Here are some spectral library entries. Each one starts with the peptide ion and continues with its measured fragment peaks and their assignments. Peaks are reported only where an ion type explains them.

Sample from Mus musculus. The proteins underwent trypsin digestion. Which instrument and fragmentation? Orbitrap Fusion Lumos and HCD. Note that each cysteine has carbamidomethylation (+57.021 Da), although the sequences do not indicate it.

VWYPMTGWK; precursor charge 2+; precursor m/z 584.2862
136.0758: 11.68 Imm-Y
258.1604: 51.07 a2
286.1539: 72.12 b2
390.2146: 9.94 y3
622.3107: 15.37 y5
719.3569: 100.00 y6
882.4178: 96.19 y7
1068.4990: 18.33 y8
Confidence in the match: 99%

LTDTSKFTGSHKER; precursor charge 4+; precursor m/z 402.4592
120.0807: 48.13 Imm-F
175.1191: 100.00 y1
187.1439: 25.77 a2
285.1609: 21.38 y4^2
304.1610: 30.00 y2
357.1896: 17.05 y6^2
407.7151: 38.56 y7^2
426.5586: 33.72 y11^3
464.8976: 34.65 y12^3
472.2363: 22.43 y8-18^2
481.2425: 60.42 y8^2
498.5829: 43.58 y13^3
545.2955: 36.56 y9^2
569.3149: 16.75 y4
588.8102: 44.26 y10^2
630.3280: 19.53 y11-18^2
639.3295: 35.88 y11^2
696.8478: 25.72 y12^2
713.3706: 43.15 y6
814.4203: 52.55 y7
961.4847: 40.80 y8
Confidence in the match: 99%

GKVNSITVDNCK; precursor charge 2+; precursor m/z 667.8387
129.1021: 100.00 y1-18
147.1120: 22.15 y1
186.1237: 86.26 b2
267.1811: 55.79 b3-18
285.1925: 34.35 b3
421.1873: 41.01 y3
536.2159: 38.58 y4
659.3251: 37.34 precursor-17^2
736.3377: 46.53 y6
936.4432: 36.22 y8
1050.4918: 59.75 y9
1149.5643: 58.02 y10
Confidence in the match: 99%

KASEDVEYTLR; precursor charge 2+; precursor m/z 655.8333
175.1181: 23.45 y1
187.1442: 62.78 internal-TL-28
200.1399: 19.27 b2
215.1390: 22.50 internal-TL
552.3142: 19.00 y4
646.8302: 15.76 precursor-18^2
647.3203: 39.12 precursor-17^2
780.4257: 36.86 y6
895.4450: 28.14 y7
1024.4794: 24.03 y8
1111.5266: 100.00 y9
1182.5703: 92.14 y10
Confidence in the match: 99%